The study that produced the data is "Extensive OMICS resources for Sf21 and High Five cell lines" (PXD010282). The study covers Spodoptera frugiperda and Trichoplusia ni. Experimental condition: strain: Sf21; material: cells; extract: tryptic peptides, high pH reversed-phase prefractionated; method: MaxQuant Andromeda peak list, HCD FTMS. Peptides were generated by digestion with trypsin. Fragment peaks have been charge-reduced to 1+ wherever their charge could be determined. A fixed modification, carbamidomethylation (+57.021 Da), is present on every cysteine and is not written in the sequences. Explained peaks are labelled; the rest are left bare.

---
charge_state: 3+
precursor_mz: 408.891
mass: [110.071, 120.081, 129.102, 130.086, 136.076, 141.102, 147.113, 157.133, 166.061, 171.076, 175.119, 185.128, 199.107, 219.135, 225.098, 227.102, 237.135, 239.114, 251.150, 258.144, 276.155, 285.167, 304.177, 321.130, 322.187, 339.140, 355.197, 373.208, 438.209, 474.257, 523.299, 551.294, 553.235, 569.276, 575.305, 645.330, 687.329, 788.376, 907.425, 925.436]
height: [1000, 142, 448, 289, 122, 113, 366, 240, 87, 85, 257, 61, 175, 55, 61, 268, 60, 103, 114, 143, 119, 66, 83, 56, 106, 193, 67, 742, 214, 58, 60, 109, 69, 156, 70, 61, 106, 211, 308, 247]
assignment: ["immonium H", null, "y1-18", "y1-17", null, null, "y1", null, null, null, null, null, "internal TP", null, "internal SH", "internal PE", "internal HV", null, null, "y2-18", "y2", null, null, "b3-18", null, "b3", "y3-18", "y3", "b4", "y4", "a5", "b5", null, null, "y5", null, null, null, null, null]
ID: NSHVIVTTPEK
Probability: 0.99
Calculated monoisotopic mass: 1223.6510 Da | Share of listed intensity explained: 62% | Residues whose order the peaks leave open: N1-H3